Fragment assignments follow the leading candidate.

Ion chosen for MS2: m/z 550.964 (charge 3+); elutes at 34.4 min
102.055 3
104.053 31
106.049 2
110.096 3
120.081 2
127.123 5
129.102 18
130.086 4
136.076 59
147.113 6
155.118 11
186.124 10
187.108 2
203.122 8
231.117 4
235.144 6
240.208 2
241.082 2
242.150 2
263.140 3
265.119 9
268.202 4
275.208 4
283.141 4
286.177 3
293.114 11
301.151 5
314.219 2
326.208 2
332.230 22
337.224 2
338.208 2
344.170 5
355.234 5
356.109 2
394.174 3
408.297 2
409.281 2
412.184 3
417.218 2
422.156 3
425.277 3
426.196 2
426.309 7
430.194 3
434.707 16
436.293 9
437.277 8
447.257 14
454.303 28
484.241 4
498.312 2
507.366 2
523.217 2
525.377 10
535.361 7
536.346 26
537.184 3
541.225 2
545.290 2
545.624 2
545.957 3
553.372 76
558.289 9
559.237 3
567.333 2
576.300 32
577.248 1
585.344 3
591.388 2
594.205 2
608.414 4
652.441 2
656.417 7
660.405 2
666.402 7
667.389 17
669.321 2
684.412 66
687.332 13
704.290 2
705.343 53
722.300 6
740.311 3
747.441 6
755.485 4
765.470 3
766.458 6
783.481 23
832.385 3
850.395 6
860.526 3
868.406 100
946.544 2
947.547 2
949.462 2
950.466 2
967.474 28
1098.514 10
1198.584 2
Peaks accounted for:
* 147.113 = y(1)
* 275.208 = y(2)
* 332.230 = y(3)
* 447.257 = y(4)
* 576.300 = y(5)
* 705.343 = y(6)
* 868.406 = y(7)
* 434.707 = y(7)++
* 967.474 = y(8)
* 484.241 = y(8)++
* 1098.514 = y(9)
* 155.118 = b(1)
* 268.202 = b(2)
* 355.234 = b(3)
* 454.303 = b(4)
* 553.372 = b(5)
* 684.412 = b(6)
* 783.481 = b(7)
* 946.544 = b(8)
* 129.102 = y(1)-H2O
* 130.086 = y(1)-NH3
* 314.219 = y(3)-H2O
* 558.289 = y(5)-H2O
* 687.332 = y(6)-H2O
* 344.170 = y(6)-H2O++
* 850.395 = y(7)-H2O
* 426.196 = y(7)-NH3++
* 949.462 = y(8)-H2O
* 337.224 = b(3)-H2O
* 338.208 = b(3)-NH3
* 436.293 = b(4)-H2O
* 437.277 = b(4)-NH3
* 535.361 = b(5)-H2O
* 536.346 = b(5)-NH3
* 666.402 = b(6)-H2O
* 667.389 = b(6)-NH3
* 765.470 = b(7)-H2O
* 766.458 = b(7)-NH3
* 127.123 = a(1)
* 240.208 = a(2)
* 426.309 = a(4)
* 525.377 = a(5)
* 656.417 = a(6)
* 755.485 = a(7)
* 545.290 = p-NH3+++
* 186.124 = int(GK)
* 187.108 = int(SV)
* 203.122 = int(VM-CO)
* 231.117 = int(VM)
* 235.144 = int(VY-CO)
* 263.140 = int(VY)
* 265.119 = int(YE-CO)
* 286.177 = int(SVV)
* 293.114 = int(YE)
* 301.151 = int(DGK)
* 417.218 = int(SVVM)
* 422.156 = int(YEE)
* 430.194 = int(EDGK)
* 537.184 = int(YEED)
* 102.055 = imm E
* 104.053 = imm M
* 136.076 = imm Y
* 545.624 = p-NH3+++ M+1
* 545.957 = p-NH3+++ M+2
* 947.547 = b(8) M+1
* 950.466 = y(8)-H2O M+1
Sequence: [Delta:H(2)C(2)]-KLSVVMVYEEDGKK, probability 90%
PTMs: an acetaldehyde adduct on the N-terminus
Theoretical neutral mass: 1649.8698 Da

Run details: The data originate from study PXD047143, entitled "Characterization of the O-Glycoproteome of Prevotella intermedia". The biological source of the sample is Prevotella intermedia ATCC 25611 = DSM 20706. The sample: strain: ATCC 25611. Proteins were digested with trypsin. Note that the instrument was Orbitrap Fusion Lumos.